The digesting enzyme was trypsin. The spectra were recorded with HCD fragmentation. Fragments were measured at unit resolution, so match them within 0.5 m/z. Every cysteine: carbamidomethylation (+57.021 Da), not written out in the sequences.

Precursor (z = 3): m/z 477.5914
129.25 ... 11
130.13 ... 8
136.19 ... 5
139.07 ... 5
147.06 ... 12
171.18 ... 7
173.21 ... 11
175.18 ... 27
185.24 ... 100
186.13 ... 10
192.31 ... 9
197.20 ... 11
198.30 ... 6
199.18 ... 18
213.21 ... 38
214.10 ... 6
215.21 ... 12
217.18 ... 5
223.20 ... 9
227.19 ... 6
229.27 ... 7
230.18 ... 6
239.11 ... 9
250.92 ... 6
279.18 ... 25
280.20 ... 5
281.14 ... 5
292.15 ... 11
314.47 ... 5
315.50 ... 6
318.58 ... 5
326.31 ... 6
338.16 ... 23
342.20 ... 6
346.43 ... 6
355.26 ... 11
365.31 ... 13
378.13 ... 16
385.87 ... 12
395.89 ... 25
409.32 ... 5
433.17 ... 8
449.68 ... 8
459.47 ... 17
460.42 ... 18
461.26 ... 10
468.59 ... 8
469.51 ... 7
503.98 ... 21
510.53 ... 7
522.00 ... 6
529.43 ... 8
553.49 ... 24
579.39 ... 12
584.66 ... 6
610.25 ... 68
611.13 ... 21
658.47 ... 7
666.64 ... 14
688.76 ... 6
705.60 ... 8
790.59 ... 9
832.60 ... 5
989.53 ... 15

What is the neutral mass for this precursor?
1429.752 Da = 3 × (m/z − 1.00728).

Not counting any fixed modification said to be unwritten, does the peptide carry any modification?
Modifications to report: none.

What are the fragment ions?
* 175.18 = y1
* 338.16 = y5 2+
* 395.89 = y6 2+
* 503.98 = y8 2+
* 553.49 = y9 2+
* 610.25 = y10 2+
* 666.64 = y11 2+
* 213.21 = b2
* 326.31 = b3
* 185.24 = a2

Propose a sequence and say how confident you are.
VLLVTDDENTRR
Probability: 99%

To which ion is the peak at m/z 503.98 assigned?
Assignment for m/z 503.98: y8 2+, i.e. the last 8 residues (TDDENTRR), charge 2+.

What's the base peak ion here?
m/z 185.24 is labelled a2, which refers to the first 2 residues (VL), charge 1+, minus CO.

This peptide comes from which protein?
Large ribosomal subunit protein uL4 (rplD, Q9RXK1), residues 148 to 159.

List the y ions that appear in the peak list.
y1, y5, y6, y8, y9, y10 and y11.